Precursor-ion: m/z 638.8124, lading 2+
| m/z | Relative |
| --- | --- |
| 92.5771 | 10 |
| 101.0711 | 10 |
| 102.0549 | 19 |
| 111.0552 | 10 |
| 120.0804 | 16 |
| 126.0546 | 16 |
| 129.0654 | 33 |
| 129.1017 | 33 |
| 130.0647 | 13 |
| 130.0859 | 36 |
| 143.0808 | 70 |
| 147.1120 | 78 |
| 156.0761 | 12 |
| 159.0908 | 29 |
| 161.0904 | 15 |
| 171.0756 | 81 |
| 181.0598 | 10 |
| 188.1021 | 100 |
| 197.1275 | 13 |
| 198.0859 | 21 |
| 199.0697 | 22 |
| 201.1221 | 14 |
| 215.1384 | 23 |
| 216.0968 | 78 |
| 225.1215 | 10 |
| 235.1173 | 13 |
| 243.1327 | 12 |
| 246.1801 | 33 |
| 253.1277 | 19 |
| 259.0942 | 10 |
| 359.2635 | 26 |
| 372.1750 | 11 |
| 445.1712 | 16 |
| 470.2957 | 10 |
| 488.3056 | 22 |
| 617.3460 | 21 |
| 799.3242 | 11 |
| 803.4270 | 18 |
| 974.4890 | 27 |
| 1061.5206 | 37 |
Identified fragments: {"102.05": "immonium E", "129.10": "y1-H2O", "130.09": "y1-NH3", "147.11": "y1", "159.09": "immonium W", "188.10": "a2", "198.09": "b2-H2O", "199.07": "b2-NH3", "215.14": "int. EL-CO", "216.10": "b2", "225.12": "int. EL-H2O", "243.13": "int. EL", "246.18": "y2", "359.26": "y3", "372.18": "int. EEL", "445.17": "int. WEE", "470.30": "y4-H2O", "488.31": "y4", "617.35": "y5", "803.43": "y6", "974.49": "y8", "1061.52": "y9"}
Ranking:
1) NTSGNWEELVK - 99%
Calculated mass: 1275.6095 Da; Explained intensity: 64%; Backbone bonds with an ion: 8 of 10; Cleavage: one end was not made by the enzyme; Stretches of unproven order: N1-T2, G4-N5

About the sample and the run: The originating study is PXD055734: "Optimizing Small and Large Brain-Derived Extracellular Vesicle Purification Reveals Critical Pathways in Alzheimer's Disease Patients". The origin of the sample is Homo sapiens. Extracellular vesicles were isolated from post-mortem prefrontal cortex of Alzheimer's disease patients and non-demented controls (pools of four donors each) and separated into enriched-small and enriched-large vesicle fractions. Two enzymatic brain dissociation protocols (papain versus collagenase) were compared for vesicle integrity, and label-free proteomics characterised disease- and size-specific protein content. Sample conditions: material: brain-derived extracellular vesicles (prefrontal cortex, post-mortem); clinical group: non-demented control; extract: enriched-small extracellular vesicles; brain dissociation enzyme: collagenase. The digest was prepared with trypsin. The measurements used Q Exactive as the mass spectrometer and HCD for fragmentation.